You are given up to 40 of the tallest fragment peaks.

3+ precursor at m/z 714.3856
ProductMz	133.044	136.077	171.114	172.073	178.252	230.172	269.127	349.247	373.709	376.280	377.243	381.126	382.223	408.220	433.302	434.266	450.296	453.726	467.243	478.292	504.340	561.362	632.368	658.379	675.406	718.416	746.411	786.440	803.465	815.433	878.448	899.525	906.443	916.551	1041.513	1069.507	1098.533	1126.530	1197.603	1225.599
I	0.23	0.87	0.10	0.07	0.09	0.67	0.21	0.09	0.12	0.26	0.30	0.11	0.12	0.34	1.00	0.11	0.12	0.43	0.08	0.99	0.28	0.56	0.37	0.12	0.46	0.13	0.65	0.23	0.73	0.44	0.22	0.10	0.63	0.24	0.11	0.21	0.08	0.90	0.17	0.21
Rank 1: [TMT6plex]-FTPGNC[Carbamidomethyl]YGVIGANGAGK[TMT6plex] (secure, 99%)
Calculated monoisotopic mass: 2140.1141 Da | Mass error: +9.7 ppm | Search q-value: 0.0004 | Protein: ABC transporter related (Dhaf_1560, B8FP85) | Taxon: Desulfitobacterium hafniense | Observed mass: 2140.135 Da
Ion assignments:
ion	m/z
C(cam) immonium	133.044
Y immonium	136.077
internal IG	171.114
internal GN	172.073
cleaved tag	230.172
internal PGN	269.127
a1+	349.247
y1+	376.280
b1+	377.243
internal C[Carbamidomethyl]YG	381.126
y2+	433.302
a2+	450.296
b2+	478.292
y3+	504.340
y4+	561.362
b4+	632.368
y5-NH3+	658.379
y5+	675.406
a5+	718.416
b5+	746.411
y7-NH3+	786.440
y7+	803.465
a6+	878.448
y8-NH3+	899.525
b6+	906.443
y8+	916.551
a7+	1041.513
b7+	1069.507
a8+	1098.533
b8+	1126.530
a9+	1197.603
b9+	1225.599

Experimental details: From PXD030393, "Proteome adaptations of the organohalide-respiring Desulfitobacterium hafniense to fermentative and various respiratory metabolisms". The sample was sourced from Desulfitobacterium hafniense DCB-2. Digestion of the proteins employed trypsin. Acquisition details: instrument Orbitrap Fusion Lumos, fragmentation HCD.